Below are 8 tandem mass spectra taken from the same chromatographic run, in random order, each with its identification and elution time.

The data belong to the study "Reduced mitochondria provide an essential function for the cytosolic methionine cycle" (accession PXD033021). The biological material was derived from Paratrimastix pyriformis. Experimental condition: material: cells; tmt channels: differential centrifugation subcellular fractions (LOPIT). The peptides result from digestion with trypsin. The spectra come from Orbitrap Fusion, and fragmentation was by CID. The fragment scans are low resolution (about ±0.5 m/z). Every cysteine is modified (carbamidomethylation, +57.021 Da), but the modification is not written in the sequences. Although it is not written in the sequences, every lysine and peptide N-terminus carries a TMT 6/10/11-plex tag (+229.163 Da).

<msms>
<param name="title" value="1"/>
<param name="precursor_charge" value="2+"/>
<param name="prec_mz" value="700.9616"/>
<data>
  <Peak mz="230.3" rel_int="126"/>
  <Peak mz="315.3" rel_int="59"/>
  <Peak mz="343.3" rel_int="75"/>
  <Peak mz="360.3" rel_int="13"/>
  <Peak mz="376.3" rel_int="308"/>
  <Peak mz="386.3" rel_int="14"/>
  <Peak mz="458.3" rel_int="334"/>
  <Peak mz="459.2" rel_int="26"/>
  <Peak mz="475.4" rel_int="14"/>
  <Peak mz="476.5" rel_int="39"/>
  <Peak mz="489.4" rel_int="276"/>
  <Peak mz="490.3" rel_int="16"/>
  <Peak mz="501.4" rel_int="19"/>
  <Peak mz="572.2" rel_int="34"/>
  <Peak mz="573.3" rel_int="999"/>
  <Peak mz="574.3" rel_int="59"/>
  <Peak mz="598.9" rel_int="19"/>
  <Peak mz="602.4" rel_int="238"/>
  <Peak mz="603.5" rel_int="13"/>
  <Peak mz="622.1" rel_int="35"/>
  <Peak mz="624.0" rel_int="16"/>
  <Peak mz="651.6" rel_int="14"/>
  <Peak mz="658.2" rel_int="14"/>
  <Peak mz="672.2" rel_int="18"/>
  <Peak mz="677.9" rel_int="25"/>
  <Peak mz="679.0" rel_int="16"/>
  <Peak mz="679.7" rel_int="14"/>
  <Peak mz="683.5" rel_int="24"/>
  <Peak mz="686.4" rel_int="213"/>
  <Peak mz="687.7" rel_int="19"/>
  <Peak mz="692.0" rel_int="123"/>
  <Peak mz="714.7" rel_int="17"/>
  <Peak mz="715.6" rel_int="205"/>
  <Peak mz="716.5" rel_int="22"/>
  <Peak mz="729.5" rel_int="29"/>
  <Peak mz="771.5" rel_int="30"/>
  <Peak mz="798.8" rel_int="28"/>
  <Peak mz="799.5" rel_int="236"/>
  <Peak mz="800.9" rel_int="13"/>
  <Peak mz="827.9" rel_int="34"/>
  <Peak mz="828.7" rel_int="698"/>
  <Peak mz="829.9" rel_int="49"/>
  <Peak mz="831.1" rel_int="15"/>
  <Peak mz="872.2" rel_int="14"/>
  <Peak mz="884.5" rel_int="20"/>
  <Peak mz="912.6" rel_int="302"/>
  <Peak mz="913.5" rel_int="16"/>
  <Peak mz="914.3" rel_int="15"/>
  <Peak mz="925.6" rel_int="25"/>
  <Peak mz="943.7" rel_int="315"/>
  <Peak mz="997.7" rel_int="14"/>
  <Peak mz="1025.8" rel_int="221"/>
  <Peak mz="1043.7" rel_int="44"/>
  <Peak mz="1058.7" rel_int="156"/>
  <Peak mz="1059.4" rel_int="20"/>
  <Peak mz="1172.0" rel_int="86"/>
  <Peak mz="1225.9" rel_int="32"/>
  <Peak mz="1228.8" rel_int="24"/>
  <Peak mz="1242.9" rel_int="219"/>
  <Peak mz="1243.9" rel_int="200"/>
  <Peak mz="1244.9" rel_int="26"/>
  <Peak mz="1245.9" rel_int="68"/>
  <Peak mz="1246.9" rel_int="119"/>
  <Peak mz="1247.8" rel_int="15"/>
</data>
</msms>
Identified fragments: 376.3 y1 | 489.4 y2 | 602.4 y3 | 715.6 y4 | 828.7 y5 | 943.7 y6 | 1058.7 y7 | 343.3 b1 | 458.3 b2 | 573.3 b3 | 686.4 b4 | 799.5 b5 | 912.6 b6 | 1025.8 b7 | 925.6 y6-H2O | 315.3 a1 | 771.5 a5 | 692.0 p-H2O++ | 459.2 b2 iso1 | 490.3 y2 iso1 | 574.3 b3 iso1 | 603.5 y3 iso1 | 716.5 y4 iso1 | 829.9 y5 iso1 | 913.5 b6 iso1
Peptide call: LDDILLLK
Est. probability: 0.99
RT (min): 145.6

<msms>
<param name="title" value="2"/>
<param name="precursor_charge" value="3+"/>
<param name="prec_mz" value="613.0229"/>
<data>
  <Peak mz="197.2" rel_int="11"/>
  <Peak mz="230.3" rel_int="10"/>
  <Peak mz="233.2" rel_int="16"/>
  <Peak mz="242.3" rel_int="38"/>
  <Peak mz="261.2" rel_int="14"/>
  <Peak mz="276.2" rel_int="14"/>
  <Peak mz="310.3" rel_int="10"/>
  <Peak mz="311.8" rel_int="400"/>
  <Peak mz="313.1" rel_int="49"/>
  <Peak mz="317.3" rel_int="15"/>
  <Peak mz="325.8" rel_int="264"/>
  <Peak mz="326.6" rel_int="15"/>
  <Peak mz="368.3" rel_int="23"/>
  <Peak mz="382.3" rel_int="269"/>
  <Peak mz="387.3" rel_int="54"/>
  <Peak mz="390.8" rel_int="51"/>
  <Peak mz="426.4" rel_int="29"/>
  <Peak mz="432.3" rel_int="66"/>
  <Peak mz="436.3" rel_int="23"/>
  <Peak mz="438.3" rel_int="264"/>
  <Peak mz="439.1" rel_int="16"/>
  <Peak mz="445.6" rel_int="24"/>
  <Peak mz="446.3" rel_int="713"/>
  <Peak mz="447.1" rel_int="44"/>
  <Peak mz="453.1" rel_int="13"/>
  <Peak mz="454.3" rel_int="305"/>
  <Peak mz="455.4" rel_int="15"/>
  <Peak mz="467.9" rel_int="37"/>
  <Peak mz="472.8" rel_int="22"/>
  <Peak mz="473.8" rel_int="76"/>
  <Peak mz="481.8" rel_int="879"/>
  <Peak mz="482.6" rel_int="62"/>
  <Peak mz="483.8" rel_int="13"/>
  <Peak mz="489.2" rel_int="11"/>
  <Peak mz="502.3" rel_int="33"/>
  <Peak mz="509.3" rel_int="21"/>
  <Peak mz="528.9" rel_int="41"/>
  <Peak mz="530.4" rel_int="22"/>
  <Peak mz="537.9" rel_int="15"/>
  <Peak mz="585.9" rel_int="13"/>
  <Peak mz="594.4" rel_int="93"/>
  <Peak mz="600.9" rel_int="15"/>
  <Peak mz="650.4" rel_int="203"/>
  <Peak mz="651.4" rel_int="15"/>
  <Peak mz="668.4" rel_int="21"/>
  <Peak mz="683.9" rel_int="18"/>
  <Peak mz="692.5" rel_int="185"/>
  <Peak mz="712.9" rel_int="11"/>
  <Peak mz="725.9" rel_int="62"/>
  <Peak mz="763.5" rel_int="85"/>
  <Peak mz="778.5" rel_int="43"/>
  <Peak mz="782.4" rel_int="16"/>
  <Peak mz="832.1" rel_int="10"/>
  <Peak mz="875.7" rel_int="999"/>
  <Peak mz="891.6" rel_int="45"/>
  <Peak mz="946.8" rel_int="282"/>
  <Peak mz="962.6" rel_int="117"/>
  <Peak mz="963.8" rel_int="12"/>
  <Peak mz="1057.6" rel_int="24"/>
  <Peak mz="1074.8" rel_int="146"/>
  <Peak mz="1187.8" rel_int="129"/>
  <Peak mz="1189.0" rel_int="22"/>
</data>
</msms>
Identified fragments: 387.3 y3 | 778.5 y6 | 875.7 y7 | 438.3 y7++ | 946.8 y8 | 473.8 y8++ | 1074.8 y9 | 1187.8 y10 | 594.4 y10++ | 692.5 y12++ | 317.3 b1 | 454.3 b2 | 650.4 b4 | 325.8 b4++ | 763.5 b5 | 382.3 b5++ | 891.6 b6 | 446.3 b6++ | 962.6 b7 | 481.8 b7++ | 530.4 b8++ | 668.4 b10++ | 725.9 b11++ | 1057.6 y9-NH3 | 528.9 y9-H2O++ | 436.3 b2-H2O | 426.4 a2 | 455.4 b2 iso1 | 651.4 b4 iso1 | 963.8 b7 iso1 | 1189.0 y10 iso1
Peptide call: SHPVLQAPYLDLVR
Est. probability: 0.99
RT (min): 104.4

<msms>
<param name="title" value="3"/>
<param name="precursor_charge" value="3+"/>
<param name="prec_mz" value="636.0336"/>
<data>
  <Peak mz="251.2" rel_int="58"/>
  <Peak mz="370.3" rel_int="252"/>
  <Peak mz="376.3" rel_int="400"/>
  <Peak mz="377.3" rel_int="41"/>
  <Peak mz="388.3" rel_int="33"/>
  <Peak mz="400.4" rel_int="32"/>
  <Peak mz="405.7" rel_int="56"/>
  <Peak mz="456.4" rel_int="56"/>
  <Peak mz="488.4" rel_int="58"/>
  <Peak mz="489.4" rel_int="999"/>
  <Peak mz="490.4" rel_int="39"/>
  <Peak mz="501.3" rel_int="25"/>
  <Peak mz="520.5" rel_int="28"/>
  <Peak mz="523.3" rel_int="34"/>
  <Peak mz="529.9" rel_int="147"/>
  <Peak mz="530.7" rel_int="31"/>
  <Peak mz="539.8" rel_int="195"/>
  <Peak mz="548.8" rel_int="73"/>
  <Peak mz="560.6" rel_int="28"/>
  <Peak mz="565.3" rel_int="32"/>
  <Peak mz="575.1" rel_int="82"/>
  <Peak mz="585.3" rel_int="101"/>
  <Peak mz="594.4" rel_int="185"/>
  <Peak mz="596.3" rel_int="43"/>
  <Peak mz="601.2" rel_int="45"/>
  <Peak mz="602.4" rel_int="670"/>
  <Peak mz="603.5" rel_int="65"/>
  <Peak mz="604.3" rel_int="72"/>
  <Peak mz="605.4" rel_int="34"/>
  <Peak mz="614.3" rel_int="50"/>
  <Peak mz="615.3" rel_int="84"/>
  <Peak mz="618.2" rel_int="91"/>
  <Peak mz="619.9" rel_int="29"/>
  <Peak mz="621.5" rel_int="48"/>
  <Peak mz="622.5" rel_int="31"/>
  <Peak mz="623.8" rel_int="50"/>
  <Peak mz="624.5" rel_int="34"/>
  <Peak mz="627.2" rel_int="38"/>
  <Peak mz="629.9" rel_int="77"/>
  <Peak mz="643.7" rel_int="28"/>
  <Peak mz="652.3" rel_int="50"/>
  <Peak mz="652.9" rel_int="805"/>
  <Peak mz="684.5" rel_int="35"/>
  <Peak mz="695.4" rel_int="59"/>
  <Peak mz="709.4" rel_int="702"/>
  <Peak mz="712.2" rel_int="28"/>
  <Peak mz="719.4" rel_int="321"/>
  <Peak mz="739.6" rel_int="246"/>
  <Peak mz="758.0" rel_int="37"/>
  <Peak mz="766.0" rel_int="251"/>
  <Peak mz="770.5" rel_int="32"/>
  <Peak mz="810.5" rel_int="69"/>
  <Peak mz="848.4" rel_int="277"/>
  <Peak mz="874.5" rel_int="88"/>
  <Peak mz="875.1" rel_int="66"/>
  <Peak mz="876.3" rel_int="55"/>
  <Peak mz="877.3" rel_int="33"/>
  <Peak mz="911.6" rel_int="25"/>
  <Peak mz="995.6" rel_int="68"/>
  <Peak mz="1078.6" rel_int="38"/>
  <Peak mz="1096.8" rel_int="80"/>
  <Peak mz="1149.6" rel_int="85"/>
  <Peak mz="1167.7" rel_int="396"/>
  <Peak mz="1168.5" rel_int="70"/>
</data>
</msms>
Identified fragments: 376.3 y1 | 489.4 y2 | 602.4 y3 | 739.6 y4 | 370.3 y4++ | 911.6 y6 | 456.4 y6++ | 529.9 y7++ | 594.4 y8++ | 400.4 b2 | 604.3 b4 | 719.4 b5 | 848.4 b6 | 995.6 b7 | 548.8 b8++ | 1167.7 b9 | 652.9 b10++ | 709.4 b11++ | 766.0 b12++ | 1078.6 b8-H2O | 539.8 b8-H2O++ | 1149.6 b9-H2O | 585.3 y8-H2O++ or y3-NH3 | 377.3 y1 iso1 | 490.4 y2 iso1 | 603.5 y3 iso1 | 605.4 b4 iso1 | 1168.5 b9 iso1
Peptide call: GLGFDEFTAHLIK
Est. probability: 0.99
RT (min): 125.6

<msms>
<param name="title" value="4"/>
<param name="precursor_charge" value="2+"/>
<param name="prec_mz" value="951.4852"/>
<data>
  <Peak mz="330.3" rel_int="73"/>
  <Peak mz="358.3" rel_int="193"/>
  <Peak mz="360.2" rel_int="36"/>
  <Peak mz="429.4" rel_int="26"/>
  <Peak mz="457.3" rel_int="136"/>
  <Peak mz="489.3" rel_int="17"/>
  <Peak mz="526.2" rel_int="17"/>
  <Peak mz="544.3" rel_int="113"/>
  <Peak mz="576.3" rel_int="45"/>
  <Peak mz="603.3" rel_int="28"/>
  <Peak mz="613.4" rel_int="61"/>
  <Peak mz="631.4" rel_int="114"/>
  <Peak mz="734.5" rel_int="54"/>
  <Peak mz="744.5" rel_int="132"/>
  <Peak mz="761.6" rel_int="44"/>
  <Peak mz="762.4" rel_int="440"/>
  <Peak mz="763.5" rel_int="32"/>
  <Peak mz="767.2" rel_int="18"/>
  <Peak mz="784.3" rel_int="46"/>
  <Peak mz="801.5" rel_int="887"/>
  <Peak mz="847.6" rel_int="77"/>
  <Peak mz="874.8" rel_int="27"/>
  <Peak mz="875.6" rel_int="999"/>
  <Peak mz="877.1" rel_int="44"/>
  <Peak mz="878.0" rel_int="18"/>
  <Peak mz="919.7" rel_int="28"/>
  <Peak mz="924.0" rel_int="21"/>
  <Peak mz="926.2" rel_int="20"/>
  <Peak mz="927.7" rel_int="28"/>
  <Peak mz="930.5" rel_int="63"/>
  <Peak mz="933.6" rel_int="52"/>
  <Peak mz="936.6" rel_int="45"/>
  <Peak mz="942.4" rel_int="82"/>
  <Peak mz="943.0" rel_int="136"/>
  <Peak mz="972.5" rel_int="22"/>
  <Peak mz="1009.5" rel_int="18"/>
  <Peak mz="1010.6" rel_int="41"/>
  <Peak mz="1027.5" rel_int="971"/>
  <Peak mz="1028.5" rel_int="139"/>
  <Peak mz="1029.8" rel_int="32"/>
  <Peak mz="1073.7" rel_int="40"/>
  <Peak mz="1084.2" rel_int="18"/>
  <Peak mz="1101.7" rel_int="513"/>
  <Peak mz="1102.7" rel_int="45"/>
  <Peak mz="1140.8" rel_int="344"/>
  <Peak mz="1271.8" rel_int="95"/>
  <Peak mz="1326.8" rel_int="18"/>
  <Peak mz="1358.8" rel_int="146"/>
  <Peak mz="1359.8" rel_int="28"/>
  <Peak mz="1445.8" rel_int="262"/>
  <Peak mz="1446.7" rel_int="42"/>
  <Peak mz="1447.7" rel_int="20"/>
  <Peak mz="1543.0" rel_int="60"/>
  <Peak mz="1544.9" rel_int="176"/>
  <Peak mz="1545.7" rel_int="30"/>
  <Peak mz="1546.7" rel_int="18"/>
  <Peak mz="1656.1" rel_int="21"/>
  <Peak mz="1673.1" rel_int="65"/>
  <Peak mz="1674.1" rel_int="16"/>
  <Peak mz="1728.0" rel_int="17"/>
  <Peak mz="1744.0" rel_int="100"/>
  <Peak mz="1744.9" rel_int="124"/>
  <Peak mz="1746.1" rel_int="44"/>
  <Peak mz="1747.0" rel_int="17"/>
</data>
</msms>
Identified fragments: 360.2 y3 | 489.3 y4 | 576.3 y5 | 801.5 y7 | 930.5 y8 | 1027.5 y9 | 1140.8 y10 | 1271.8 y11 | 1358.8 y12 | 1445.8 y13 | 1544.9 y14 | 358.3 b1 | 457.3 b2 | 544.3 b3 | 631.4 b4 | 762.4 b5 | 875.6 b6 | 972.5 b7 | 1101.7 b8 | 1326.8 b10 | 1543.0 b12 | 1728.0 b14 | 784.3 y7-NH3 | 1009.5 y9-H2O | 1010.6 y9-NH3 | 613.4 b4-H2O | 744.5 b5-H2O | 330.3 a1 | 429.4 a2 | 734.5 a5 | 847.6 a6 | 1073.7 a8 | 942.4 p-H2O++ | 763.5 b5 iso1 | 1028.5 y9 iso1 | 1102.7 b8 iso1 | 1359.8 y12 iso1 | 1446.7 y13 iso1 | 1545.7 y14 iso1
Peptide call: QVSSMLPEPQSEQGR
Est. probability: 0.99
RT (min): 83.2

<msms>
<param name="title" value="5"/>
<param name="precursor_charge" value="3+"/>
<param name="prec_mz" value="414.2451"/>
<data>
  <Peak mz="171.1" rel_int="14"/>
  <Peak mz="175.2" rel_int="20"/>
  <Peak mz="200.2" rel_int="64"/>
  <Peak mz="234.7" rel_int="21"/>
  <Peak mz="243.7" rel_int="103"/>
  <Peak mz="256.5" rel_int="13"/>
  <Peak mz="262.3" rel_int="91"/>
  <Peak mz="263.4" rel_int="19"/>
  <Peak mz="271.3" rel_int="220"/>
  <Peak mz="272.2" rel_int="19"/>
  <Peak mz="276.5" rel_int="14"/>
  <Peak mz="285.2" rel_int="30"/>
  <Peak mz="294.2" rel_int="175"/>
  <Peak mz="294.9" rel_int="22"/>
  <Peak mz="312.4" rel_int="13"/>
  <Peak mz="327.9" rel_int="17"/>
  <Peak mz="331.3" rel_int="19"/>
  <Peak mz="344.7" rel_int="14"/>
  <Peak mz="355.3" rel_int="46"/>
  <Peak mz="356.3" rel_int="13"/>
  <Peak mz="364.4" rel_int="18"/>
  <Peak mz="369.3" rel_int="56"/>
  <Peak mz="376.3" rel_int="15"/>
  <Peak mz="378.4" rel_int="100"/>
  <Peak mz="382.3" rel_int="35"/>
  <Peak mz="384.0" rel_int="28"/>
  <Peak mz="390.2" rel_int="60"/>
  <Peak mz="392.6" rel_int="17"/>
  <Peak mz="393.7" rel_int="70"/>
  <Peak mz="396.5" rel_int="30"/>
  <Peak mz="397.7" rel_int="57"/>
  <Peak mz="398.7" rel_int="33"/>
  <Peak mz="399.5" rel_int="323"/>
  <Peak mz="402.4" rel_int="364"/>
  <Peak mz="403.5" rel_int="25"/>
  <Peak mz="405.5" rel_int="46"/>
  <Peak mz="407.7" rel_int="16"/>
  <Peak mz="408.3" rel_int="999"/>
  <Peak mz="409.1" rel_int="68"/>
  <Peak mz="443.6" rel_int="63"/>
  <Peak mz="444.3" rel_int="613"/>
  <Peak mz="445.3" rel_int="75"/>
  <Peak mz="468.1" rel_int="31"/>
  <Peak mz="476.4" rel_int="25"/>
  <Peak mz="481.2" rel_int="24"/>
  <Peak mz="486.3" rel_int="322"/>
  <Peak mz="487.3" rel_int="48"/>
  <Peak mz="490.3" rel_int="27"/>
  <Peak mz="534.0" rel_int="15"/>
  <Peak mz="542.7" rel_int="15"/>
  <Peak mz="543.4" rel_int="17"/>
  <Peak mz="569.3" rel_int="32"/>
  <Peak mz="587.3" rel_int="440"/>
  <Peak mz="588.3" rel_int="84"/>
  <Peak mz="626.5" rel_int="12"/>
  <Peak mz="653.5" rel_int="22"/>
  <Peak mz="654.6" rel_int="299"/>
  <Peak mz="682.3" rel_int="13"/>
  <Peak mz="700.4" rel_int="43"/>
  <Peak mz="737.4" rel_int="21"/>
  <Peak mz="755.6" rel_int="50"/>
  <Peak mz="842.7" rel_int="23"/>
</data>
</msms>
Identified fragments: 262.3 y2 | 486.3 y4 | 243.7 y4++ | 587.3 y5 | 294.2 y5++ | 700.4 y6 | 444.3 b2 | 271.3 b3++ | 654.6 b4 | 755.6 b5 | 378.4 b5++ | 842.7 b6 | 490.3 b7++ | 382.3 y3-NH3 | 399.5 y7++ or y3 | 408.3 p-H2O+++ | 445.3 b2 iso1 | 487.3 y4 iso1 | 588.3 y5 iso1
Peptide call: TLPLTSHSR
Est. probability: 0.99
RT (min): 50.0

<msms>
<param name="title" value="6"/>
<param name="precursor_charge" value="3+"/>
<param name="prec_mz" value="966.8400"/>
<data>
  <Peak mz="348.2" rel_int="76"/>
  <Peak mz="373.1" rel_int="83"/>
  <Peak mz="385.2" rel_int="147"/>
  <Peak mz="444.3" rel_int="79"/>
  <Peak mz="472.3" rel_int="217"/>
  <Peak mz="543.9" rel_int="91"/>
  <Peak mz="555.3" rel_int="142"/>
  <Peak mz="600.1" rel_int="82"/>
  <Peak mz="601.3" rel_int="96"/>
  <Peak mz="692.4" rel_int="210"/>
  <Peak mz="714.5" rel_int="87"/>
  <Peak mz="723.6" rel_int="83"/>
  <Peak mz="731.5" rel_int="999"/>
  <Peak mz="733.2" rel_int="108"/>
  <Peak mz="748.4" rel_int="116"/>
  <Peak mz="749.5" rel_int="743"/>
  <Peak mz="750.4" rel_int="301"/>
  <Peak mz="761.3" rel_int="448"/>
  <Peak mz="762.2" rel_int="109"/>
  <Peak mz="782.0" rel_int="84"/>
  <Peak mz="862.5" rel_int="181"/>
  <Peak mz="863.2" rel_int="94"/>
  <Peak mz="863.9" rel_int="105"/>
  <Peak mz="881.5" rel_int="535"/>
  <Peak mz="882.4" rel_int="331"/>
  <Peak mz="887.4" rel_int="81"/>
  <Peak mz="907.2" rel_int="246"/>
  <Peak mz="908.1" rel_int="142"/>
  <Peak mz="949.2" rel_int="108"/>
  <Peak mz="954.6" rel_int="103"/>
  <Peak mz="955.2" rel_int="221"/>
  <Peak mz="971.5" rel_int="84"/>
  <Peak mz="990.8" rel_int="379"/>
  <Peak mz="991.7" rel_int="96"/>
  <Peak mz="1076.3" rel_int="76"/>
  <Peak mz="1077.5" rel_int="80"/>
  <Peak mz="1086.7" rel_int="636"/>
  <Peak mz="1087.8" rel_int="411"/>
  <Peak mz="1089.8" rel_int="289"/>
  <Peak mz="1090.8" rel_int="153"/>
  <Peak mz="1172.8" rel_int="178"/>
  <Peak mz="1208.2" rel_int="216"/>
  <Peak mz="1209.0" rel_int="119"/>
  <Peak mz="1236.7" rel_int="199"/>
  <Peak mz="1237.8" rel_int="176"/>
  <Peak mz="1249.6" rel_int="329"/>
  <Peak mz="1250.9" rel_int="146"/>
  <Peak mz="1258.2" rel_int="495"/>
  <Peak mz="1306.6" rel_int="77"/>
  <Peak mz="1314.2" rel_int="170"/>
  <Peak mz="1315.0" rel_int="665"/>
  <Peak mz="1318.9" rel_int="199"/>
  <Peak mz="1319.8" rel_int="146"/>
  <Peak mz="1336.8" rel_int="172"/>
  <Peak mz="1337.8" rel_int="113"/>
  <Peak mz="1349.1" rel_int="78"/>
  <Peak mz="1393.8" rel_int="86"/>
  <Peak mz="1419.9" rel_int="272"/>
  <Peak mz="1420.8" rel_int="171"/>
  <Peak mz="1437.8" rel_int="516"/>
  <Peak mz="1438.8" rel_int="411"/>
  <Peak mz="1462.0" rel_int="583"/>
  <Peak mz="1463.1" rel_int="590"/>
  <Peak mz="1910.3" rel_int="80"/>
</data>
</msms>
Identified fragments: 385.2 y3 | 555.3 y5 | 692.4 y6 | 749.5 y7 | 862.5 y8 | 990.8 y9 | 1089.8 y10 | 1236.7 y11 | 1462.0 y13 | 731.5 y13++ | 782.0 y14++ | 907.2 y16++ | 472.3 b2 | 601.3 b3 | 761.3 b4 | 971.5 b6 | 1086.7 b7 | 543.9 b7++ | 1249.6 b8 | 1336.8 b9 | 1437.8 b10 | 955.2 b14++ | 1172.8 b18++ | 1208.2 b19++ | 1314.2 b21++ | 444.3 a2 | 750.4 y7 iso1 | 762.2 b4 iso1 | 991.7 y9 iso1 | 1087.8 b7 iso1 | 1090.8 y10 iso1 | 1237.8 y11 iso1 | 1337.8 b9 iso1 | 1438.8 b10 iso1 | 1463.1 y13 iso1
Peptide call: LEECPLDYSTPQFVQIGHAVLPR
Est. probability: 0.99
RT (min): 132.7

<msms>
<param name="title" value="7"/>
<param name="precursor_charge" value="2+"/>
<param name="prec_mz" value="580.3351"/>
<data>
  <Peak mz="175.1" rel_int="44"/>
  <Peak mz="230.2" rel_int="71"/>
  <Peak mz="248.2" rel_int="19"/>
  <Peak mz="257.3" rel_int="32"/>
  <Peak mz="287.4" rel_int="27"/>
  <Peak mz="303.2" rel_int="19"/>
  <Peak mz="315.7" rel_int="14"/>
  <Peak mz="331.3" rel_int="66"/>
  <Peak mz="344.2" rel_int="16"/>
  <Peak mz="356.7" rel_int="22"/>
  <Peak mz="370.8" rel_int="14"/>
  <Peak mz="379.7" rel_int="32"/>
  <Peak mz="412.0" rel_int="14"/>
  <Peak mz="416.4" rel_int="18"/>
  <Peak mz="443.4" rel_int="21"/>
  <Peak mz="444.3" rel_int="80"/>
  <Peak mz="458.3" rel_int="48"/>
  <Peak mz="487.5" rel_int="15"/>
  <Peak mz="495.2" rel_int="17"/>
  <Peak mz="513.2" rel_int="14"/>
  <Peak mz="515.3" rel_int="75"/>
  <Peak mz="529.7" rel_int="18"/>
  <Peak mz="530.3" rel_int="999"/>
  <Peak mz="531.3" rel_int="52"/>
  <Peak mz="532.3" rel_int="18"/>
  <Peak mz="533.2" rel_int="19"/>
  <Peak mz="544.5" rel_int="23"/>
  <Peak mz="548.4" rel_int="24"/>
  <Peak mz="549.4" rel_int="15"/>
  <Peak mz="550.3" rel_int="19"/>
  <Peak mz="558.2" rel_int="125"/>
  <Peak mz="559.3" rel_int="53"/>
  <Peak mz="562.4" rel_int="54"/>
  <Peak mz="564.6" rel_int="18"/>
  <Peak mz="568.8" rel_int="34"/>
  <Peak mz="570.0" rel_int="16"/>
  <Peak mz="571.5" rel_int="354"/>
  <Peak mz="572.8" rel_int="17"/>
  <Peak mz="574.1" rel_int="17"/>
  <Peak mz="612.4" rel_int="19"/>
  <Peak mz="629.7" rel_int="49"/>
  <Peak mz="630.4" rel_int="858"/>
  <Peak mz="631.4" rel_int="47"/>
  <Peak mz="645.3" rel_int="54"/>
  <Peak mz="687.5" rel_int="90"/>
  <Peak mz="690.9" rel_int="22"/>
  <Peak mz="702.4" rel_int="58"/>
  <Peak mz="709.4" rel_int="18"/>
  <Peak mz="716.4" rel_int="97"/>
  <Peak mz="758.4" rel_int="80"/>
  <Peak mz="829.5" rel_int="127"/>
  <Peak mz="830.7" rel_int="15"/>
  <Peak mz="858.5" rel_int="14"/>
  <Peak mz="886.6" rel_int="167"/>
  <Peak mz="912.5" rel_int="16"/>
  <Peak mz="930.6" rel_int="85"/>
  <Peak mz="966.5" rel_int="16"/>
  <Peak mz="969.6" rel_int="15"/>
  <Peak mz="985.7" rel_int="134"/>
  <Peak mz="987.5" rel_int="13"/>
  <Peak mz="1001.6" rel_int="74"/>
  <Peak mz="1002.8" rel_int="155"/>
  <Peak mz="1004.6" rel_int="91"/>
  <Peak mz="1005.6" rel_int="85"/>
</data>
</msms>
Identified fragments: 175.1 y1 | 530.3 y5 | 645.3 y6 | 716.4 y7 | 829.5 y8 | 331.3 b1 | 444.3 b2 | 515.3 b3 | 630.4 b4 | 687.5 b5 | 758.4 b6 | 886.6 b7 | 985.7 b8 | 571.5 p-H2O++ | 531.3 y5 iso1 | 631.4 b4 iso1 | 830.7 y8 iso1
Peptide call: TLADGAQVR
Est. probability: 0.99
RT (min): 54.9

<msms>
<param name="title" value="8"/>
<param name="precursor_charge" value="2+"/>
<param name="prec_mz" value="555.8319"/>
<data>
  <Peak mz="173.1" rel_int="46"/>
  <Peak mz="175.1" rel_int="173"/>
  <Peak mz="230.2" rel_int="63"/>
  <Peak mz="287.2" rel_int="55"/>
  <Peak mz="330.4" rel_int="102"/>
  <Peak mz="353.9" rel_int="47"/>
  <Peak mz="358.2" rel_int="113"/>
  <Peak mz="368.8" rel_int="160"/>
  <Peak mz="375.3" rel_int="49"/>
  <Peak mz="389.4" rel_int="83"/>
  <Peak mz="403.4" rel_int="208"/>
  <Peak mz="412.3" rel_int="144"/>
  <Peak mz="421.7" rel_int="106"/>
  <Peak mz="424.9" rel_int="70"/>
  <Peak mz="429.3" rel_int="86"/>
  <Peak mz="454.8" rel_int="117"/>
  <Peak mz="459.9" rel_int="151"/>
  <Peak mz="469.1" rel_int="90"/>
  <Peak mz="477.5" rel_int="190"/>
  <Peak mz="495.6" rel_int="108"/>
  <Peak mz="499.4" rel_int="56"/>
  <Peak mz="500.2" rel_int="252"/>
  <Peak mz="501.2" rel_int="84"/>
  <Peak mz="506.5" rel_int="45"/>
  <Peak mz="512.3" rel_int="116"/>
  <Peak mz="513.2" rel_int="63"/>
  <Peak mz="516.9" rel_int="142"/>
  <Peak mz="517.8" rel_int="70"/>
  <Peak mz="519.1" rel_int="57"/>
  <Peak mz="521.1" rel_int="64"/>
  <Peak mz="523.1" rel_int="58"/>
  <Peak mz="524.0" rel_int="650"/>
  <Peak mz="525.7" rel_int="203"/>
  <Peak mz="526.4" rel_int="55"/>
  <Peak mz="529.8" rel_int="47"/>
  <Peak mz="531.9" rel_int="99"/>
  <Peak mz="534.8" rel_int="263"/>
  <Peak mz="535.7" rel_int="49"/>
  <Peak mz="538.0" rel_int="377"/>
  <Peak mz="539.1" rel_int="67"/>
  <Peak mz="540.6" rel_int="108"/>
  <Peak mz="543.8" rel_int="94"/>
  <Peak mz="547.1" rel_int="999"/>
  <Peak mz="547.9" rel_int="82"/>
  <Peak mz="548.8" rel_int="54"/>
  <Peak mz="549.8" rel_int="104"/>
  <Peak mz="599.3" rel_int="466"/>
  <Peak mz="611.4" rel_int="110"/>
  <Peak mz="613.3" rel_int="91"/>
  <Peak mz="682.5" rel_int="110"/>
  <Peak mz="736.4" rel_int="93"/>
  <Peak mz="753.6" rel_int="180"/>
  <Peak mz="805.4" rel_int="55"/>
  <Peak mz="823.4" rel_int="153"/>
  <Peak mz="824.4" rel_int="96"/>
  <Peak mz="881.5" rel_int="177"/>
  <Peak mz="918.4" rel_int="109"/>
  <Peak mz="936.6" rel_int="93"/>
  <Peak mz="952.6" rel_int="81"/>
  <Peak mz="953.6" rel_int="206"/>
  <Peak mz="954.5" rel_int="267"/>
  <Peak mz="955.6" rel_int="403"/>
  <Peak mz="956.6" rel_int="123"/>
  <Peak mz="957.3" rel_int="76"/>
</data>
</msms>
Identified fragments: 175.1 y1 | 375.3 y3 | 512.3 y4 | 611.4 y5 | 682.5 y6 | 824.4 y8 | 287.2 b1 | 358.2 b2 | 429.3 b3 | 500.2 b4 | 599.3 b5 | 823.4 b7 | 936.6 b8 | 805.4 b7-H2O | 918.4 b8-H2O | 736.4 b6 or y7-NH3 | 547.1 p-H2O++ | 501.2 b4 iso1
Peptide call: GAAAVHSIR
Est. probability: 0.99
RT (min): 36.5